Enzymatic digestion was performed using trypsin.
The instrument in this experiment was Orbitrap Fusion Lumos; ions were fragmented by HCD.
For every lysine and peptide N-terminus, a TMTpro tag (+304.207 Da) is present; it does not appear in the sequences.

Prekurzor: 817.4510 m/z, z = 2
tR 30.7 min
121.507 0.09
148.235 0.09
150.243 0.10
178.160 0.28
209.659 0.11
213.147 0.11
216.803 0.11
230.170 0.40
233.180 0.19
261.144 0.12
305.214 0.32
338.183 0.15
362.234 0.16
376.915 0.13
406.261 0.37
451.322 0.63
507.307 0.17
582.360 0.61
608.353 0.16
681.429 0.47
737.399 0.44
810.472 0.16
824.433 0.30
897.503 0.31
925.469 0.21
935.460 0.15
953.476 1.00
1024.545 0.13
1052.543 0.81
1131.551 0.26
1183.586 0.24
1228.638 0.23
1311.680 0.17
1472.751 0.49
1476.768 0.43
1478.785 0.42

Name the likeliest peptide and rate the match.
  TTTESEVMK (99%)

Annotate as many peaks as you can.
305.214: intact tag
406.261: b1
451.322: y1
507.307: b2
582.360: y2
608.353: b3
681.429: y3
737.399: b4
810.472: y4
824.433: b5
897.503: y5
935.460: b6-H2O
953.476: b6
1024.545: a7
1052.543: b7
1183.586: b8
1228.638: y8

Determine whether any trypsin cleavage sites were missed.
None present.